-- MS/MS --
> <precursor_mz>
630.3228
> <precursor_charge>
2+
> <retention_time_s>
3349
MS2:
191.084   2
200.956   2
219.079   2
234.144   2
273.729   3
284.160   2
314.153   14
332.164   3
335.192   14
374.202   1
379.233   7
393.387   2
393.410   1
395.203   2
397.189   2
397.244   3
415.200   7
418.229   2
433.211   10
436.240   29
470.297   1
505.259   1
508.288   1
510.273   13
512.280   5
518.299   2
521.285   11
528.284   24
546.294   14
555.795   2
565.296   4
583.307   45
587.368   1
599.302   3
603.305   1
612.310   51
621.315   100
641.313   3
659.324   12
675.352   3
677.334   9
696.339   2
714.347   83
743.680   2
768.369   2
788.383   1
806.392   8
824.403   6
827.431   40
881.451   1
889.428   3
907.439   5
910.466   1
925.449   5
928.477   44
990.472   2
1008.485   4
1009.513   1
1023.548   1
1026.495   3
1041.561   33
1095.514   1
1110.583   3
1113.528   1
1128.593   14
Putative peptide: MSLTLMFTTSK, 99%
Calculated mass: 1258.6301 Da; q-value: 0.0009; From protein: Meprin A subunit alpha (Mep1a, P28825); Position in protein: 522-532; Protein's organism: Mus musculus; Measured neutral mass: 1258.631 Da
Explained peaks:
191.08	a2
219.08	b2
234.14	y2
314.15	b3-H2O
332.16	b3
335.19	y3
415.20	b4-H2O
418.23	y4-H2O
433.21	b4
436.24	y4
512.28	y9-H2O++
518.30	a5
521.29	y9++
528.28	b5-H2O
546.29	b5
555.80	y10-H2O++
565.30	y5-H2O
583.31	y5
621.32	precursor-H2O++
659.32	b6-H2O
677.33	b6
696.34	y6-H2O
714.35	y6
806.39	b7-H2O
824.40	b7
827.43	y7
907.44	b8-H2O
910.47	y8-H2O
925.45	b8
928.48	y8
1008.49	b9-H2O
1023.55	y9-H2O
1026.50	b9
1041.56	y9
1095.51	b10-H2O
1110.58	y10-H2O
1113.53	b10
1128.59	y10

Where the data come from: The material is from Mus musculus. Sample conditions: genotype: humanized sickle cell disease (Townes); material: urinary exosomes. The digestion used trypsin. The fragmentation method was CID, and the measurements were made on LTQ Orbitrap.